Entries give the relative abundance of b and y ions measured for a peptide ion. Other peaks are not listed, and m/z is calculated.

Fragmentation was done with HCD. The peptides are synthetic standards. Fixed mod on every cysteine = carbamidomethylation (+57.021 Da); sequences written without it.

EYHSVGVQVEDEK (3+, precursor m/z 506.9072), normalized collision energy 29
147.113 [12%] [y1]
276.155 [35%] [y2]
293.113 [1%] [b2]
310.150 [8%] [y5^2]
337.151 [2%] [b6^2]
374.180 [7%] [y6^2]
386.685 [4%] [b7^2]
391.182 [23%] [y3]
423.714 [2%] [y7^2]
430.172 [9%] [b3]
450.714 [7%] [b8^2]
517.204 [8%] [b4]
520.225 [52%] [y4]
613.804 [2%] [y11^2]
616.273 [6%] [b5]
619.293 [100%] [y5]
622.283 [1%] [b11^2]
673.294 [70%] [b6]
747.352 [37%] [y6]
772.362 [38%] [b7]
846.420 [1%] [y7]
900.421 [15%] [b8]
903.442 [2%] [y8]

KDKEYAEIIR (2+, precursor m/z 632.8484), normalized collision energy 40
175.119 [66%] [y1]
244.129 [26%] [b2]
288.203 [12%] [y2]
372.224 [7%] [b3]
401.287 [28%] [y3]
501.267 [3%] [b4]
511.287 [6%] [y8^2]
530.330 [16%] [y4]
568.801 [1%] [y9^2]
601.367 [45%] [y5]
664.330 [2%] [b5]
735.367 [2%] [b6]
764.430 [100%] [y6]
864.410 [3%] [b7]
893.473 [78%] [y7]
977.494 [2%] [b8]
1021.568 [41%] [y8]
1136.595 [41%] [y9]

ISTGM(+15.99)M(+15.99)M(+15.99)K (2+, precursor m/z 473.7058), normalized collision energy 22
147.113 [12%] [y1]
201.123 [61%] [b2]
373.648 [79%] [y6^2]
417.164 [28%] [y7^2]
645.240 [25%] [y5]
746.288 [100%] [y6]
833.320 [89%] [y7]

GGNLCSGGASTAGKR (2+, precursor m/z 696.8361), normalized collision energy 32
115.050 [5%] [b2]
175.119 [15%] [y1]
229.093 [62%] [b3]
342.177 [31%] [b4]
360.235 [10%] [y3]
431.272 [8%] [y4]
502.208 [9%] [b5]
526.251 [27%] [y11^2]
532.320 [8%] [y5]
582.793 [17%] [y12^2]
589.240 [4%] [b6]
619.352 [20%] [y6]
639.815 [7%] [y13^2]
690.389 [9%] [y7]
747.411 [15%] [y8]
804.432 [54%] [y9]
891.464 [100%] [y10]
1051.495 [84%] [y11]
1164.579 [8%] [y12]

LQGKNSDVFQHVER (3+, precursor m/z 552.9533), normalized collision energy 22
175.119 [6%] [y1]
242.150 [21%] [b2]
270.648 [7%] [y4^2]
304.162 [5%] [y2]
334.677 [4%] [y5^2]
372.188 [3%] [b7^2]
403.230 [9%] [y3]
408.212 [12%] [y6^2]
421.722 [4%] [b8^2]
457.746 [34%] [y7^2]
495.256 [4%] [b9^2]
515.259 [27%] [y8^2]
540.289 [22%] [y4]
558.775 [3%] [y9^2]
559.285 [6%] [b10^2]
615.797 [11%] [y10^2]
627.815 [8%] [b11^2]
668.347 [12%] [y5]
677.349 [4%] [b12^2]
679.844 [4%] [y11^2]
708.355 [100%] [y12^2]
741.870 [6%] [b13^2]
743.368 [18%] [b7]
772.384 [8%] [y13^2]
815.416 [6%] [y6]
842.437 [6%] [b8]
989.505 [4%] [b9]

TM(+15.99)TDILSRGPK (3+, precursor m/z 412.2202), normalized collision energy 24
147.113 [1%] [y1]
244.166 [1%] [y2]
249.090 [11%] [b2]
272.664 [2%] [y5^2]
301.187 [1%] [y3]
329.206 [4%] [y6^2]
350.138 [1%] [b3]
385.748 [19%] [y7^2]
443.261 [13%] [y8^2]
457.288 [2%] [y4]
465.165 [4%] [b4]
493.785 [100%] [y9^2]
496.247 [3%] [b9^2]
544.320 [15%] [y5]
544.774 [1%] [b10^2]
567.303 [35%] [y10^2]
578.249 [3%] [b5]
657.404 [11%] [y6]
770.488 [4%] [y7]
885.515 [2%] [y8]

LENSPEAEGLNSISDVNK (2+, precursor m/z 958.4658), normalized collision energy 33
147.113 [13%] [y1]
243.134 [98%] [b2]
261.156 [64%] [y2]
357.177 [44%] [b3]
360.224 [33%] [y3]
444.209 [34%] [b4]
475.251 [28%] [y4]
541.262 [2%] [b5]
562.283 [94%] [y5]
588.299 [1%] [y11^2]
670.304 [9%] [b6]
675.367 [20%] [y6]
736.865 [67%] [y14^2]
741.341 [8%] [b7]
762.399 [38%] [y7]
780.381 [16%] [y15^2]
870.384 [8%] [b8]
876.442 [62%] [y8]
927.405 [5%] [b9]
989.526 [17%] [y9]
1040.490 [4%] [b10]
1046.548 [100%] [y10]
1175.590 [51%] [y11]
1246.627 [51%] [y12]
1375.670 [15%] [y13]
1472.723 [75%] [y14]
1559.755 [9%] [y15]
1673.798 [2%] [y16]

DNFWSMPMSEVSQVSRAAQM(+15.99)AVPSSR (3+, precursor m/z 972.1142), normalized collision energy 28
175.119 [3%] [y1]
230.077 [38%] [b2]
377.146 [28%] [b3]
446.236 [6%] [y4]
563.225 [6%] [b4]
638.825 [2%] [y12^2]
650.257 [6%] [b5]
795.904 [2%] [y15^2]
845.439 [5%] [y16^2]
891.435 [2%] [y8]
909.960 [2%] [y17^2]
953.476 [9%] [y18^2]
1018.996 [3%] [y19^2]
1067.523 [100%] [y20^2]
1133.043 [16%] [y21^2]
1176.559 [48%] [y22^2]
1269.599 [19%] [y23^2]

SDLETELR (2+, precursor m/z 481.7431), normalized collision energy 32
175.119 [15%] [y1]
203.066 [39%] [b2]
259.650 [1%] [y4^2]
288.203 [37%] [y2]
316.150 [11%] [b3]
380.714 [2%] [y6^2]
417.246 [12%] [y3]
445.193 [2%] [b4]
518.293 [100%] [y4]
546.241 [1%] [b5]
647.336 [92%] [y5]
675.283 [1%] [b6]
760.420 [49%] [y6]
875.447 [6%] [y7]

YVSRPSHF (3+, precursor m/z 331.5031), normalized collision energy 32
166.086 [100%] [y1]
303.145 [56%] [y2]
365.685 [63%] [y6^2]
390.177 [11%] [y3]
415.219 [59%] [y7^2]
487.230 [32%] [y4]
643.331 [9%] [y5]
730.363 [67%] [y6]

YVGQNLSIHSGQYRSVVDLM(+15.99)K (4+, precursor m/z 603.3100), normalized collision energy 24
147.113 [1%] [y1]
263.139 [13%] [b2]
294.148 [1%] [y2]
320.160 [1%] [b3]
407.232 [2%] [y3]
506.764 [1%] [b9^2]
512.593 [1%] [y13^3]
550.280 [1%] [b10^2]
550.287 [1%] [y14^3]
564.281 [1%] [b15^3]
579.298 [2%] [y15^3]
597.304 [2%] [b16^3]
616.993 [1%] [y16^3]
621.328 [1%] [y5]
655.007 [5%] [y17^3]
656.340 [1%] [y11^2]
668.669 [1%] [b18^3]
675.346 [1%] [b6]
697.693 [3%] [y18^3]
699.856 [2%] [y12^2]
706.364 [1%] [b19^3]
716.700 [100%] [y19^3]
749.723 [9%] [y20^3]
755.376 [1%] [b20^3]
762.378 [1%] [b7]
768.385 [3%] [y13^2]
824.927 [1%] [y14^2]
868.443 [3%] [y15^2]
924.985 [1%] [y16^2]
982.007 [2%] [y17^2]
1002.500 [1%] [b18^2]